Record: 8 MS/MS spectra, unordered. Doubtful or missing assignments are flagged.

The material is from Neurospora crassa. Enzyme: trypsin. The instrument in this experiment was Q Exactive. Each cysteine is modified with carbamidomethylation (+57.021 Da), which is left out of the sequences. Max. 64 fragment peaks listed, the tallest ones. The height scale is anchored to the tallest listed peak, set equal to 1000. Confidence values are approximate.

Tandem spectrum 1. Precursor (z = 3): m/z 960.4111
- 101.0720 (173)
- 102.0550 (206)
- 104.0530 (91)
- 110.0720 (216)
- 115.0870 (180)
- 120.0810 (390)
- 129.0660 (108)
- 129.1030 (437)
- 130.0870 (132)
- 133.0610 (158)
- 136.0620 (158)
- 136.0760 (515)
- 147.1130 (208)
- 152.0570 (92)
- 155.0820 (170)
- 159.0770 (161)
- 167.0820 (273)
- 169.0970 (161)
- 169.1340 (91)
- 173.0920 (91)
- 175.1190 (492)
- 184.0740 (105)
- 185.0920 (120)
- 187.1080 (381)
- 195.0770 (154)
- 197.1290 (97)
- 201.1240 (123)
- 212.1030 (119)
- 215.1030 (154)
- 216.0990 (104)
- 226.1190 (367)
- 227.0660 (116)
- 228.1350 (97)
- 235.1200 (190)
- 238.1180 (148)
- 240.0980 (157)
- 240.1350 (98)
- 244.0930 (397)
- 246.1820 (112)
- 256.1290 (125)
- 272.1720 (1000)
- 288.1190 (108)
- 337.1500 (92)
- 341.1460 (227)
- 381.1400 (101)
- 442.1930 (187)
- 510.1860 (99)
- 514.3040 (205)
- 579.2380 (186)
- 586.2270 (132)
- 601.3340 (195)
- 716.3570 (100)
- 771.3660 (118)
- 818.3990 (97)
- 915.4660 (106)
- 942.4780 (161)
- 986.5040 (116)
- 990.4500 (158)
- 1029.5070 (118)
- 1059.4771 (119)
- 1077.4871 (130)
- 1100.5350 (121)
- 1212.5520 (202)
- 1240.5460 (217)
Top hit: RTQTEATSDSYPGTADAS[+79.9663]PFDSPLER, fairly high
Modified residues: phosphorylation on S18; Formula: C117H180N33O50P; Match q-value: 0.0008; Protein match: Delta-12 fatty acid desaturase (ods, Q7S463)
Peaks accounted for: imm(Q) = 101.0720, imm(E) = 102.0550, imm(F) = 120.0810, imm(Y) = 136.0760, y1 = 175.1190, int. PGT-H2O = 238.1180, int. PGT = 256.1290, int. TAD = 288.1190, int. PGTAD = 442.1930, y4 = 514.3040, y5 = 601.3340, y6 = 716.3570, b7-NH3 = 771.3660, y8-H2O = 942.4780, b9 = 990.4500, y9-H3PO4 = 1029.5070, b10-H2O = 1059.4771, b10 = 1077.4871, y10-H3PO4 = 1100.5350, a11 = 1212.5520, b11 = 1240.5460

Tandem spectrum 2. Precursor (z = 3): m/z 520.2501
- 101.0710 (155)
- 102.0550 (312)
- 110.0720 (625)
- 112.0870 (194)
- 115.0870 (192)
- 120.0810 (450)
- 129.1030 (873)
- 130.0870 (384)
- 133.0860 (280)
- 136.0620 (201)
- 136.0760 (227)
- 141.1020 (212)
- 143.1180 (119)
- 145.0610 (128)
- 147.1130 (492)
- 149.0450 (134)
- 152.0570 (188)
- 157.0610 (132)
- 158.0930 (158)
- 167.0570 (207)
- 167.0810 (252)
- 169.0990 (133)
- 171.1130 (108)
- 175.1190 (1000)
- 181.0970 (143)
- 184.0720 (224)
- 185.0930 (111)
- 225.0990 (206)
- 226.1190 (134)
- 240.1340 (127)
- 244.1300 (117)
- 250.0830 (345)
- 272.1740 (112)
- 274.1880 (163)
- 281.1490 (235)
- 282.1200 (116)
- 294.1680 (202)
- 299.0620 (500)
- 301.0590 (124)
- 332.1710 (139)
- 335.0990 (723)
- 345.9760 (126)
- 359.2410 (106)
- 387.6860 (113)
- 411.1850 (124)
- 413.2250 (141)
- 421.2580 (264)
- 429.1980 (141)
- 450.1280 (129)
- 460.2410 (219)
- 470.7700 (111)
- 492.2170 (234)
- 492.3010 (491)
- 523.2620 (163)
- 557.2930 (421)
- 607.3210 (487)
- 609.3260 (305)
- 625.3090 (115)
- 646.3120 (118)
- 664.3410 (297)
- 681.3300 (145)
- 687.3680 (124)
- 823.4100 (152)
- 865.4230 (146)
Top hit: SGVLRT[+79.9663]PSSASNFR, medium or SGVLRTPS[+79.9663]SASNFR, very low
Protein match: Kinesin-like protein KIP2 (NCU02626, Q7SDI4)
Peaks accounted for for the first candidate: imm(R-NH3) = 112.0870, imm(F) = 120.0810, b2 = 145.0610, y1-NH3 = 158.0930, y1 = 175.1190, b3-H2O = 226.1190, b3 = 244.1300, b7-NH3^2 = 387.6860, y4 = 523.2620, y11-H3PO4^2 = 609.3260, y6 = 681.3300, y13-H3PO4^2 = 687.3680, y8 = 865.4230

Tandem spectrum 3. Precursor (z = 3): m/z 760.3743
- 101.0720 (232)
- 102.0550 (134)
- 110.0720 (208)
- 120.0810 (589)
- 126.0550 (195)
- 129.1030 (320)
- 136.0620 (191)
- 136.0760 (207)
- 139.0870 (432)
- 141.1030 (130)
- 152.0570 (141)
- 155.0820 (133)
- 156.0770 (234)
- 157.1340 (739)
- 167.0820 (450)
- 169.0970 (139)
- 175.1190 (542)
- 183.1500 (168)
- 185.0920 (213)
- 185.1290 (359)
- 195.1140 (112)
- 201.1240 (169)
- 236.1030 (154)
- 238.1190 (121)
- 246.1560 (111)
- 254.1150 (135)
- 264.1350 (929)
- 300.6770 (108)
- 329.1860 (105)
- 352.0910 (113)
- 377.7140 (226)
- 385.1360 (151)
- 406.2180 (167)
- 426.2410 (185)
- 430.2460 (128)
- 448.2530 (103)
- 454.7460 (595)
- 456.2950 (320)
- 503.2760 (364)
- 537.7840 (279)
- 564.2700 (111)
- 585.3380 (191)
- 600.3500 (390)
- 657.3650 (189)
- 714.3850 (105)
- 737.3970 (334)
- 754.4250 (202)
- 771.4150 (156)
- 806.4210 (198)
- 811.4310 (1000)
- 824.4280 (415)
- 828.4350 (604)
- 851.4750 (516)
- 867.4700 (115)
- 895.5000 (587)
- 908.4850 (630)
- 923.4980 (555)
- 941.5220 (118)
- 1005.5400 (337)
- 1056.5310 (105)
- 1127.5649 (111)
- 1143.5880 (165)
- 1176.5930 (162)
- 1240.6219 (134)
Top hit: APSRLPDSVPSS[+79.9663]PPPEEPLAR, fairly high or APSRLPDSVPS[+79.9663]SPPPEEPLAR, very low
Modified residues: phosphorylation on S12; Formula: C96H156N27O35P; Protein match: Chromatin remodeling factor 5-1 (crf5-1, Q7SAC4)
Peaks accounted for for the first candidate: imm(E) = 102.0550, a2 = 141.1030, b2 = 169.0970, y1 = 175.1190, b3-H2O = 238.1190, y2 = 246.1560, int. PSS[+79.9663] = 352.0910, y7^2 = 406.2180, y8^2 = 454.7460, y4 = 456.2950, y9^2 = 503.2760, y10-H3PO4^2 = 537.7840, y5 = 585.3380, y6 = 714.3850, b7 = 737.3970, b8-H2O = 806.4210, y7 = 811.4310, b8 = 824.4280, a9 = 895.5000, y8 = 908.4850, b9 = 923.4980, y9 = 1005.5400, b12-H3PO4 = 1176.5930

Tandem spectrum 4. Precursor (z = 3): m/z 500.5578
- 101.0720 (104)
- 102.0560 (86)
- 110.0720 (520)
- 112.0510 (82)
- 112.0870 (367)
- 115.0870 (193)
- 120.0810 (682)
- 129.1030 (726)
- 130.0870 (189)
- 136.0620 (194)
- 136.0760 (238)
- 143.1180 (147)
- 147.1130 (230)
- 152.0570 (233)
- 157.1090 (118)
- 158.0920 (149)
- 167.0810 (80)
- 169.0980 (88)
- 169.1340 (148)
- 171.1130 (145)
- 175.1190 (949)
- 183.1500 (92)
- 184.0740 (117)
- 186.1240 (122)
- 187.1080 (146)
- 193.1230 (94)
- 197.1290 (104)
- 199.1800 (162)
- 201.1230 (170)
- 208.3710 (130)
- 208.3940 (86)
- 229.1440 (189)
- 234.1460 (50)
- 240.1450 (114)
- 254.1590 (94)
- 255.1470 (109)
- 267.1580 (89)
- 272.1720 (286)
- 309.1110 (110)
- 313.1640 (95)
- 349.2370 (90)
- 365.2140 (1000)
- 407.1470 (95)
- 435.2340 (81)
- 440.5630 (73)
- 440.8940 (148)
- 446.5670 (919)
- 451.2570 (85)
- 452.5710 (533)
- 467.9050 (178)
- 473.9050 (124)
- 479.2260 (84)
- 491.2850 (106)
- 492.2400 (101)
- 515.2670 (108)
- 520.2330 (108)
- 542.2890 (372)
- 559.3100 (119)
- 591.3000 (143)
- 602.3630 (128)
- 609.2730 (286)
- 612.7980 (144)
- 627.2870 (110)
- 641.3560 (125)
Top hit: RM[+15.9949]S[+79.9663]GQDAVMRPR, fairly high
Modified residues: oxidation on M2 and phosphorylation on S3; Formula: C55H99N22O21PS2; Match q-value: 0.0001; Protein match: Uncharacterized protein (NCU07747, Q7S1T1)
Peaks accounted for: imm(Q) = 101.0720, imm(R-NH3) = 112.0870, y1-H2O = 157.1090, y1-NH3 = 158.0920, y1 = 175.1190, b2-CH4SO = 240.1450, y2-H2O = 254.1590, y2-NH3 = 255.1470, y2 = 272.1720, y6^2 = 365.2140, b3-CH4SO = 407.1470, parent-H3PO4^3 = 467.9050, parent-CH4SO^3 = 479.2260, y9^2 = 515.2670, y4-NH3 = 542.2890, y4 = 559.3100, y5-NH3 = 641.3560

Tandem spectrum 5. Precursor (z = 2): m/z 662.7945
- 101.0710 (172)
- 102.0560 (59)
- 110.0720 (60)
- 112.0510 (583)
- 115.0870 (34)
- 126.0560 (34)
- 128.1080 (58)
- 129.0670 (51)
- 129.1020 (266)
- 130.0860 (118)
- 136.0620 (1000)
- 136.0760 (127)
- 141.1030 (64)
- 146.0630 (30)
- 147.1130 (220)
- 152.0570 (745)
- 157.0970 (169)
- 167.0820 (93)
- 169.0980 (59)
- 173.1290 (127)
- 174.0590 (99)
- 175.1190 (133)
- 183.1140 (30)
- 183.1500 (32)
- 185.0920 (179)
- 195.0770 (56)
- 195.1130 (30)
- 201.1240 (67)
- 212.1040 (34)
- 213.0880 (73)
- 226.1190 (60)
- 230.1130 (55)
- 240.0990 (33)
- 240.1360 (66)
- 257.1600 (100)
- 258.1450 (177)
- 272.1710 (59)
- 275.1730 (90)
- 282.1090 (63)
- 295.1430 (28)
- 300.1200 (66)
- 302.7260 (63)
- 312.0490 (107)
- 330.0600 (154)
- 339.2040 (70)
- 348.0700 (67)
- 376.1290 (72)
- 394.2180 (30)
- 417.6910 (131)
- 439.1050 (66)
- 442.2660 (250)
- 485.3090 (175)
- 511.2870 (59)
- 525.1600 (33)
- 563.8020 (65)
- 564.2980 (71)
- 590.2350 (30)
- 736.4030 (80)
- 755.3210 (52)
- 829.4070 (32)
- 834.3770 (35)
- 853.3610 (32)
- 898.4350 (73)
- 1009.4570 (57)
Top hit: VTQS[+79.9663]DDNPLQK, fairly high
Modified residues: phosphorylation on S4; Formula: C51H86N15O24P; Protein match: Purine-cytosine permease FCY21 (NCU04195, Q1K7D7)
Peaks accounted for: imm(Q) = 101.0710, y1-H2O = 129.1020, y1-NH3 = 130.0860, y1 = 147.1130, a2 = 173.1290, b2-H2O = 183.1140, b2 = 201.1240, y2-H2O = 257.1600, y2-NH3 = 258.1450, y2 = 275.1730, y4 = 485.3090, y7 = 829.4070, y8-H3PO4 = 898.4350

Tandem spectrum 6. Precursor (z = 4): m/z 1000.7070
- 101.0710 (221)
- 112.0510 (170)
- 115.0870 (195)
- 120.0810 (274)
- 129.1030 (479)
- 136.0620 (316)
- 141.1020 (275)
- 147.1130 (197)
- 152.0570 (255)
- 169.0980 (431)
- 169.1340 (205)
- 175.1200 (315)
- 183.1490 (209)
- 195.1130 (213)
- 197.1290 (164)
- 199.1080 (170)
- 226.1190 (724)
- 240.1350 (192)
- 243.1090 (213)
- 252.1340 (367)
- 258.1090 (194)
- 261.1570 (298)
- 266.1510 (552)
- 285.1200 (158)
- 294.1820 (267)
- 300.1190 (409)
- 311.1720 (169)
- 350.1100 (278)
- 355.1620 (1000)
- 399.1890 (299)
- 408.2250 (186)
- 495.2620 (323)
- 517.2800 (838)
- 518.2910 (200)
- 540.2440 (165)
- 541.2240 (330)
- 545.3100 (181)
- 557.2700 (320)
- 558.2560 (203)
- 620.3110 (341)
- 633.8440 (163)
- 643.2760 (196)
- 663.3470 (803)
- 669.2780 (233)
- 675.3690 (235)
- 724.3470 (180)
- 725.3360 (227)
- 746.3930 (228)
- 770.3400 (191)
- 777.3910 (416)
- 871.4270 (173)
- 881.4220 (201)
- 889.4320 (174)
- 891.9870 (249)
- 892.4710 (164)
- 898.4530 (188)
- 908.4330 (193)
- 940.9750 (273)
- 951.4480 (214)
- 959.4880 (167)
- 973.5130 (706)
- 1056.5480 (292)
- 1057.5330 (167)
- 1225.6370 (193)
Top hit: SNQNLNAGVTPAADADQPQEPPAPAT[+79.9663]PIT[+79.9663]PVNPASFNK, medium or SNQNLNAGVT[+79.9663]PAADADQPQEPPAPATPIT[+79.9663]PVNPASFNK, very low
Protein match: SOM1 protein (NCU05791, V5IKI4)
Peaks accounted for for the first candidate: imm(Q) = 101.0710, imm(F) = 120.0810, y1-H2O = 129.1030, y1 = 147.1130, int. PAA = 240.1350, int. NAG = 243.1090, int. AAD = 258.1090, y2 = 261.1570, int. PPA = 266.1510, int. PVN = 311.1720, int. PAT[+79.9663] = 350.1100, int. PQE = 355.1620, y3 = 408.2250, y4 = 495.2620, b5-NH3 = 540.2440, int. PAADAD = 541.2240, b5 = 557.2700, y12-H3PO4^2 = 633.8440, y6 = 663.3470, b7-H2O = 724.3470, y7 = 777.3910, b9-NH3 = 881.4220, y18-H3PO4^2 = 940.9750, y9 = 973.5130, y10-H3PO4 = 1056.5480

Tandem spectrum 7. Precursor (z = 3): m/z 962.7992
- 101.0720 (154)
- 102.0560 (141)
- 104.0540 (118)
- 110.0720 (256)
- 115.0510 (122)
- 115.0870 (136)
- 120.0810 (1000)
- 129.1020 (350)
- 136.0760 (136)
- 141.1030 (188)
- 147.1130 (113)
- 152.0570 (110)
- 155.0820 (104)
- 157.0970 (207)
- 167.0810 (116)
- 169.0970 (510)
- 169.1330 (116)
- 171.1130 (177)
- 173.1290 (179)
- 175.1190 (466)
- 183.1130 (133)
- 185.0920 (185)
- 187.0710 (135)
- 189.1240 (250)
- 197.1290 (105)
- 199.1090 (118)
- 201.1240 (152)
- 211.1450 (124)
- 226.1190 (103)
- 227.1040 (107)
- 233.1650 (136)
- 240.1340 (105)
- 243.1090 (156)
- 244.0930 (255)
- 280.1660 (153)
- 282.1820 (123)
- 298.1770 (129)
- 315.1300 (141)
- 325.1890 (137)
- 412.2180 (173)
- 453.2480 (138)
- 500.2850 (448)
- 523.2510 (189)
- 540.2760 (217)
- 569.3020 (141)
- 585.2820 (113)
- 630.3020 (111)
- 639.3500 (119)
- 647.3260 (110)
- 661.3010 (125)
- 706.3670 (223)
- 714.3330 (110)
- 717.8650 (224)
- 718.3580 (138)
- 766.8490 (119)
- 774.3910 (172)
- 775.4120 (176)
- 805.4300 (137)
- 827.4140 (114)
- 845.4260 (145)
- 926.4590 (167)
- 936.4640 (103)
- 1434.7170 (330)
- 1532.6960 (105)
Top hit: SPLNQVATDFPAIPMSTNVVHS[+79.9663]PVER, high
Modified residues: phosphorylation on S22; Formula: C123H197N34O42PS; Protein match: Uncharacterized protein (NCU00545, Q7SFA3)
Peaks accounted for: imm(Q) = 101.0720, imm(E) = 102.0560, imm(M) = 104.0540, imm(H) = 110.0720, imm(F) = 120.0810, int. PA-CO = 141.1030, a2 = 157.0970, b2-H2O = 167.0810, int. PA = 169.0970, int. PV-CO = 169.1330, int. VA = 171.1130, y1 = 175.1190, b2 = 185.0920, int. PV = 197.1290, int. PL = 211.1450, int. NQ = 243.1090, b3-H2O = 280.1660, int. PAI = 282.1820, b3 = 298.1770, int. PLN = 325.1890, b4 = 412.2180, int. PLNQ = 453.2480, y4 = 500.2850, b5-NH3 = 523.2510, b5 = 540.2760, y5-H3PO4 = 569.3020, b6 = 639.3500, y6-H3PO4 = 706.3670, y13-H3PO4^2 = 717.8650, y13^2 = 766.8490, y7-H3PO4 = 805.4300, b9 = 926.4590, b14-NH3 = 1434.7170, y13 = 1532.6960

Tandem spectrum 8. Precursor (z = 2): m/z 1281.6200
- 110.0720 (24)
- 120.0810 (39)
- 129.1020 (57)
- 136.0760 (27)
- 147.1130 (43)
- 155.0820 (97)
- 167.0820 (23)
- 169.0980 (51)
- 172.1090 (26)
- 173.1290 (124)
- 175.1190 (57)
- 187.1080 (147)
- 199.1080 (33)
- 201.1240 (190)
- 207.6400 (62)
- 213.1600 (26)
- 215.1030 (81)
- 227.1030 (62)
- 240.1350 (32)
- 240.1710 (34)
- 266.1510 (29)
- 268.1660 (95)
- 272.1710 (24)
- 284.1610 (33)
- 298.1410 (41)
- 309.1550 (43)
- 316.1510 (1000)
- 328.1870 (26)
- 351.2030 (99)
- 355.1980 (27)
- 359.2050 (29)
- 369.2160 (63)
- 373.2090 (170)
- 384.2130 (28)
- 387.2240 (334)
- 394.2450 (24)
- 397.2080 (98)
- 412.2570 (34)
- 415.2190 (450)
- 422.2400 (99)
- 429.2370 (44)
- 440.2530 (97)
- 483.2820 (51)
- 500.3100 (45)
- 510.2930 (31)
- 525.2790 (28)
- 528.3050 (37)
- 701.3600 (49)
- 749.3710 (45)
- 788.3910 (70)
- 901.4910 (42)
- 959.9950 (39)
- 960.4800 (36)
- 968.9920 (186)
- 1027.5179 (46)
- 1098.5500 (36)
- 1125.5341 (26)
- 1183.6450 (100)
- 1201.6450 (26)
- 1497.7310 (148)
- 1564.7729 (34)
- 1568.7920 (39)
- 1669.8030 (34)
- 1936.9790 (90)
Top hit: SLDVIPGLTAPNSTAGS[+79.9663]ISGRDPEK, fairly high
Modified residues: phosphorylation on S17; Formula: C105H177N30O42P; Protein match: Ammonium transporter (NCU01065, Q1K8A3)
Peaks accounted for: y1-H2O = 129.1020, y1 = 147.1130, int. PG = 155.0820, int. AP = 169.0980, a2 = 173.1290, int. DV-CO = 187.1080, int. PE-CO = 199.1080, b2 = 201.1240, int. VI = 213.1600, int. DV = 215.1030, int. PE = 227.1030, int. IPG = 268.1660, b3-H2O = 298.1410, b3 = 316.1510, int. LDV = 328.1870, y3-H2O = 355.1980, int. PGLT = 369.2160, y3 = 373.2090, a4 = 387.2240, b4-H2O = 397.2080, b4 = 415.2190, int. PGLTA = 440.2530, a5 = 500.3100, b5-H2O = 510.2930, b5 = 528.3050, y6 = 701.3600, y15-H3PO4^2 = 749.3710, y7 = 788.3910, y20-H3PO4^2 = 968.9920, y10-H3PO4 = 1027.5179, y11-H3PO4 = 1098.5500, y15-H3PO4 = 1497.7310, y17-H3PO4 = 1669.8030, y20-H3PO4 = 1936.9790